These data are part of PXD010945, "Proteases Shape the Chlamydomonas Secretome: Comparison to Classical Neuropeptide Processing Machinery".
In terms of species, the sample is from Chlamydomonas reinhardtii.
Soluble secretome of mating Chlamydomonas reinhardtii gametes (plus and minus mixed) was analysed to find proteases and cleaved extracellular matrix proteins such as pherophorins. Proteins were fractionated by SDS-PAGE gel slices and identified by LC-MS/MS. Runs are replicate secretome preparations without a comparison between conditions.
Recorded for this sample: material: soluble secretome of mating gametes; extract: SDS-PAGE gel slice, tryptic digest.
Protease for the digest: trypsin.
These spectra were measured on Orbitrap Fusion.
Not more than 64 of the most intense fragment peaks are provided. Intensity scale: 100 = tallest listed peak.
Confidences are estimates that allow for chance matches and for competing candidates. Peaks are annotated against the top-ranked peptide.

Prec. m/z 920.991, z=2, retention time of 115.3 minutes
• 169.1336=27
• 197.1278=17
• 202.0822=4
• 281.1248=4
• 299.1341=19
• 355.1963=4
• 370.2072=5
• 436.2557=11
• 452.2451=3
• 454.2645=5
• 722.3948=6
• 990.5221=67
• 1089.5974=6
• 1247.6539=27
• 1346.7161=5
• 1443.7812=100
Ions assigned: PV-CO internal 169.1336; PV internal 197.1278; b2 202.0822; b3-H2O 281.1248; b3 299.1341; PVGT internal 355.1963; PVGTV internal 454.2645; y13^2 722.3948; y8 990.5221; y9 1089.5974; y11 1247.6539; y12 1346.7161; y13 1443.7812
Likeliest peptide: NSPVPVGTVPIYEALER
Reliability: 90%
Could also be: none in contention
PTMs: none
Intensity explained: 94%
Bond coverage: 7 of 16
Protein's organism: Chlamydomonas reinhardtii
Neutral mass: 1839.967 Da
Order not shown by the fragments: N1-S2, G7-T8, P10-R17